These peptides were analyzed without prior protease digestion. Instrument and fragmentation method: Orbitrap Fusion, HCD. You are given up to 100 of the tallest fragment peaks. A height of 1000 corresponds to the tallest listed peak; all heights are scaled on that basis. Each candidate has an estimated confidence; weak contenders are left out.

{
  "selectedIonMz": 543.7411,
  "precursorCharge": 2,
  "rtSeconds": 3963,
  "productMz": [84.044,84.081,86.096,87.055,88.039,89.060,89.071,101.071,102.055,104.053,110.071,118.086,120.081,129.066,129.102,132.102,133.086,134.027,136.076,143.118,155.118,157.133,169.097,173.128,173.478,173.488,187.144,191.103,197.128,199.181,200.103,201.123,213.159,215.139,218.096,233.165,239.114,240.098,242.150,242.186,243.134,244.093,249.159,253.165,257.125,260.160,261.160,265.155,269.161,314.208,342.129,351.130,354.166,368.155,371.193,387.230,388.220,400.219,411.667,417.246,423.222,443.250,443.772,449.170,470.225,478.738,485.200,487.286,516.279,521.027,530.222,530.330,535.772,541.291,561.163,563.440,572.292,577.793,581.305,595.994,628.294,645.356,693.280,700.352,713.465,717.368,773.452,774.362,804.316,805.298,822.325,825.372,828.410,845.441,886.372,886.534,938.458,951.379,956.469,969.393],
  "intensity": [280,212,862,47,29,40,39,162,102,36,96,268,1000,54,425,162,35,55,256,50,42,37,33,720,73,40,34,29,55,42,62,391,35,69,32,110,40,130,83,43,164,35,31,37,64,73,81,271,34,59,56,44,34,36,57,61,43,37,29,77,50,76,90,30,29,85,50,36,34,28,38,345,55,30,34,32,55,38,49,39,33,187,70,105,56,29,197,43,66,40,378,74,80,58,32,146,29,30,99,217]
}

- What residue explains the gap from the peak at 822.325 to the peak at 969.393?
  Gap: 147.068 | Match: phenylalanine (F) | Residue mass: 147.068

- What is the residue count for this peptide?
  It has 9 residues.

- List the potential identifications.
  AQQDSYEFV
Conf.: 0.98

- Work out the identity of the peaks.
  [(84.044, "imm(E-H2O)"), (88.039, "imm(D)"), (101.071, "imm(Q)"), (102.055, "imm(E)"), (118.086, "y1+"), (120.081, "imm(F)"), (136.076, "imm(Y)"), (200.103, "b2+"), (265.155, "y2+"), (530.222, "b5+"), (693.280, "b6+"), (804.316, "b7-H2O+"), (805.298, "b7-NH3+"), (822.325, "b7+"), (951.379, "b8-H2O+"), (969.393, "b8+")]

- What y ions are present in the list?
  y1 and y2.